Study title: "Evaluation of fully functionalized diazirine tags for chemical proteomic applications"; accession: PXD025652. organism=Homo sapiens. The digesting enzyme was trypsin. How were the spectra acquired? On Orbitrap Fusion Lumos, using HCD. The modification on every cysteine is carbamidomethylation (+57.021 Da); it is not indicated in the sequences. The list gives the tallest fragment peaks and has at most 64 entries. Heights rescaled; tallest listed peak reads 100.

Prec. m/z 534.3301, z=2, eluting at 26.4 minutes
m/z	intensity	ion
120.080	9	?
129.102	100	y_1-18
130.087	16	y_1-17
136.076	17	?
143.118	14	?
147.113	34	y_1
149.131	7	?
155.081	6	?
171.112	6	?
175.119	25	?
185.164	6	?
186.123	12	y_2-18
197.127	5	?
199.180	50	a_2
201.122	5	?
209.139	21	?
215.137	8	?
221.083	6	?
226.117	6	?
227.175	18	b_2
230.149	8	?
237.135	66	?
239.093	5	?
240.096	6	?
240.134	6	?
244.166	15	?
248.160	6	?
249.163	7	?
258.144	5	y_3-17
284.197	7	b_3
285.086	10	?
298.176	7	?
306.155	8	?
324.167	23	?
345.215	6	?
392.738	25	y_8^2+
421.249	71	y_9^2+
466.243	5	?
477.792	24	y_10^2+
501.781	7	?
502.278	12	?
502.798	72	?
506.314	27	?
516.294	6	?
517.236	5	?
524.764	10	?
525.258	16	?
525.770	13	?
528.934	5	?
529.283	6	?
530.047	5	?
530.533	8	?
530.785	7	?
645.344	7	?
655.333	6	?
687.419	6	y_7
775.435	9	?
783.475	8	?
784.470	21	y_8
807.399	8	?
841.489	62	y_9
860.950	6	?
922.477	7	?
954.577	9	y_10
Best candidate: ILGPGLNKAGK [very strong]
Calculated monoisotopic mass: 1066.6499 Da
Share of listed intensity explained: 45%
From protein: Large ribosomal subunit protein uL1 (RPL10A, P62906)
Protein positions: 123-133
Neutral mass: 1066.646 Da
Order not fixed by the main ion series: G5-G10